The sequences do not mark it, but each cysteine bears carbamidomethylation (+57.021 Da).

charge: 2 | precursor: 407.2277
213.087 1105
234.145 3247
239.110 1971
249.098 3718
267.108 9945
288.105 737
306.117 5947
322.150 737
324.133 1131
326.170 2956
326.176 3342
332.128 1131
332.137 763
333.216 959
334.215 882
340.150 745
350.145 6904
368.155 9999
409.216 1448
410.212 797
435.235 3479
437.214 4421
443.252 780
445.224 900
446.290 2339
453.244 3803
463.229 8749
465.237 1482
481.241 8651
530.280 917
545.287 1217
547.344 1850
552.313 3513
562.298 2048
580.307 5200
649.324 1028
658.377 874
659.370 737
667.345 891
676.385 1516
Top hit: HETIVSK (99%)
Modifications: none
Precursor mass error: +2.0 ppm
Bond coverage: 6 of 6
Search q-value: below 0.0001
Neutral mass: 812.441 Da
Order taken from the database: none
Ion assignments: 234.145 y2; 333.216 y3; 446.290 y4; 547.344 y5; 676.385 y6; 267.108 b2; 368.155 b3; 481.241 b4; 580.307 b5; 667.345 b6; 658.377 y6-18; 659.370 y6-17; 249.098 b2-18; 350.145 b3-18; 463.229 b4-18; 562.298 b5-18; 649.324 b6-18; 239.110 a2; 453.244 a4; 552.313 a5; 443.252 ETIV internal

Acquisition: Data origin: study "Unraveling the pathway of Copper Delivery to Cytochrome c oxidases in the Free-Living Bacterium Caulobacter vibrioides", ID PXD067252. The specimen is from Caulobacter vibrioides NA1000. Conditions of this sample: strain: NA1000; material: whole cells. Digested with trypsin. The measurements were made on timsTOF Pro.